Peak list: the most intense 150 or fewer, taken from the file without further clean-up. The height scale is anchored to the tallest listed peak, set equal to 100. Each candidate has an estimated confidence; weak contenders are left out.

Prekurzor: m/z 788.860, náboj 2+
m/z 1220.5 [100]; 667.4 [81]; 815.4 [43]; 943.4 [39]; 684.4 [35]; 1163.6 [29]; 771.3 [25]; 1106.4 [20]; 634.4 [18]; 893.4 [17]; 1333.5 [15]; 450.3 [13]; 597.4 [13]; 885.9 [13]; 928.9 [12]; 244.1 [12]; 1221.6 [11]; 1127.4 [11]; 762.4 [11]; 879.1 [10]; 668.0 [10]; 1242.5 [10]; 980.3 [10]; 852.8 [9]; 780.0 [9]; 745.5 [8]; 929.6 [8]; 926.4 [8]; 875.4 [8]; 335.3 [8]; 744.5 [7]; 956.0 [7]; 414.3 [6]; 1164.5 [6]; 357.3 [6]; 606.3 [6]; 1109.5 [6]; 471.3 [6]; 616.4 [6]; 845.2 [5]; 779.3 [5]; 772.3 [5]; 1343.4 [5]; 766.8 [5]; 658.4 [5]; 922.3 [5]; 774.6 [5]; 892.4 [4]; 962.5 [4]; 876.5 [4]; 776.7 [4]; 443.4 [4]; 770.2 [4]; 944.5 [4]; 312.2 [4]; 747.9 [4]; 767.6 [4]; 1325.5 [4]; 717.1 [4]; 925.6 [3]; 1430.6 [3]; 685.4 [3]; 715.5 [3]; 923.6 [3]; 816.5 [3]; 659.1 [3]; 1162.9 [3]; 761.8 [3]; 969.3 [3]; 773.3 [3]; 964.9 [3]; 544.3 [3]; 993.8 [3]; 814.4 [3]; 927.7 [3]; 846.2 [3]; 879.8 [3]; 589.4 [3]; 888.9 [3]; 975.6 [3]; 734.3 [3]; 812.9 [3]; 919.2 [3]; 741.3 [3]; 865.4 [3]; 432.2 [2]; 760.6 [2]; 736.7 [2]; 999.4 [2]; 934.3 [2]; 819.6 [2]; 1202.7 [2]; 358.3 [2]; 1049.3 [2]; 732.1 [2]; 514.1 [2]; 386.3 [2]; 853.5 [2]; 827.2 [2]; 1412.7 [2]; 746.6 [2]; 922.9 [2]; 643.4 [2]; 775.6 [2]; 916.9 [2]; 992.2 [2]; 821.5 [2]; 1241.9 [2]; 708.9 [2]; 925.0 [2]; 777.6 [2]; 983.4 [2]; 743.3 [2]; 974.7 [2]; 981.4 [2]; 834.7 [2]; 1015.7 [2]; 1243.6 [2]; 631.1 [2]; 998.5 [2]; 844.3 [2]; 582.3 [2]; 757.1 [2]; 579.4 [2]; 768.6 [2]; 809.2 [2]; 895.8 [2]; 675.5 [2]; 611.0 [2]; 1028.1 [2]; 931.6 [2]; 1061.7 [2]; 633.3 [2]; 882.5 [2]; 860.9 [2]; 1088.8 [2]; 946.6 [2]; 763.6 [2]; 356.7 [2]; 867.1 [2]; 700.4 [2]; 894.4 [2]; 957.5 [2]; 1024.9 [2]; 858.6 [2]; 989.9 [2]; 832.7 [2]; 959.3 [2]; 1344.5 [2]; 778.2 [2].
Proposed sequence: GWLGGYQMSFDTSK, probability 0.99
Elemental formula: C71H101N17O22S; Calculated mass: 1575.7028 Da; Bonds covered: 12 of 13; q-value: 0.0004; Observed mass: 1575.705 Da
Annotated peaks:
ion	m/z
b(2)	244.1
y(3)	335.3
b(3)	357.3
a(4)	386.3
b(4)	414.3
y(4)-18	432.2
y(4)	450.3
b(5)	471.3
y(5)	597.4
a(6)	606.3
b(6)-18	616.4
b(6)	634.4
y(12)^2	667.4
y(6)	684.4
y(6)+i	685.4
b(7)-17	745.5
b(7)-17+i	746.6
b(7)	762.4
b(7)+i	763.6
precursor-18^2	780.0
y(7)	815.4
y(7)+i	816.5
b(8)-18	875.4
b(8)	893.4
b(8)+i	894.4
y(8)-17	926.4
y(8)	943.4
y(8)+i	944.5
b(9)-18	962.5
b(9)	980.3
b(9)+i	981.4
y(9)	1106.4
b(10)-18	1109.5
b(10)	1127.4
y(10)	1163.6
y(10)+i	1164.5
y(11)	1220.5
y(11)+i	1221.6
b(11)	1242.5
b(11)+i	1243.6
b(12)-18	1325.5
y(12)	1333.5
b(12)	1343.4
b(12)+i	1344.5
b(13)	1430.6

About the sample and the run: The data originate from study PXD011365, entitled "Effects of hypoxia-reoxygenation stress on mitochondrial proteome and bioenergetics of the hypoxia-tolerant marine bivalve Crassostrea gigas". Sample: Magallana gigas. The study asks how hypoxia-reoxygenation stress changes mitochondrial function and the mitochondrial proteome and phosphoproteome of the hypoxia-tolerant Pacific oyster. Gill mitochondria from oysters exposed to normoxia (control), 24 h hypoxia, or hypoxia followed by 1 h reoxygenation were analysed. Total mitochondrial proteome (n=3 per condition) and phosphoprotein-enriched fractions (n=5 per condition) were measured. Sample details: material: gill mitochondria. Enzymatic digestion was performed using trypsin. MS/MS fragmentation: CID. Fragments were measured at unit resolution, so match them within 0.5 m/z.